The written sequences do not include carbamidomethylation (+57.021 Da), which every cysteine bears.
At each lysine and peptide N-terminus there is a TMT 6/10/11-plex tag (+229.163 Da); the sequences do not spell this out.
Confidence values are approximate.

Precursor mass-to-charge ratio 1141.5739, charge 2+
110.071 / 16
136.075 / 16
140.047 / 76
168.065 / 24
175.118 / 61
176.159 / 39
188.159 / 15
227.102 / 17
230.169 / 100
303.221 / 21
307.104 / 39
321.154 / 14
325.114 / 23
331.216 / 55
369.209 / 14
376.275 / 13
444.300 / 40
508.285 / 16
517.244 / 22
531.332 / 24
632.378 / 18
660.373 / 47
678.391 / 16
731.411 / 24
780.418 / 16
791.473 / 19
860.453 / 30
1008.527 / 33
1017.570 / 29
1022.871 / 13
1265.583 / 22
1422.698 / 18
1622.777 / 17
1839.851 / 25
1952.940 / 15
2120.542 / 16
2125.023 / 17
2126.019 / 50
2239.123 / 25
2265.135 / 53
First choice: TLSEAESCGTPEIAVGLYR
Match confidence: fairly high, 90%
PTMs: only the fixed ones
Formula: C95[13C]4H161N24[15N]O34S
Precursor error: -5.7 ppm
Bonds covered: 11 of 18
Source protein: Uncharacterized protein (NEMVEDRAFT_v1g243102, A7S610)
Protein's organism: Nematostella vectensis
Peak annotations:
136.075 Imm-Y
175.118 y1
227.102 internal-PE
230.169 whole tag
303.221 a1
321.154 y2-NH3
331.216 b1
444.300 b2
508.285 y4
531.332 b3
632.378 a4
660.373 b4
678.391 y6
731.411 b5
791.473 y7
860.453 b6
1017.570 y9
1265.583 b10
1422.698 y13
1622.777 y15

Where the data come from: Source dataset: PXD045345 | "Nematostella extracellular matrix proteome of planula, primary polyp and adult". Sample organism: Nematostella vectensis. Experimental condition: material: decellularized mesoglea (extracellular matrix). Digestion: trypsin. Analysis was carried out on Q Exactive.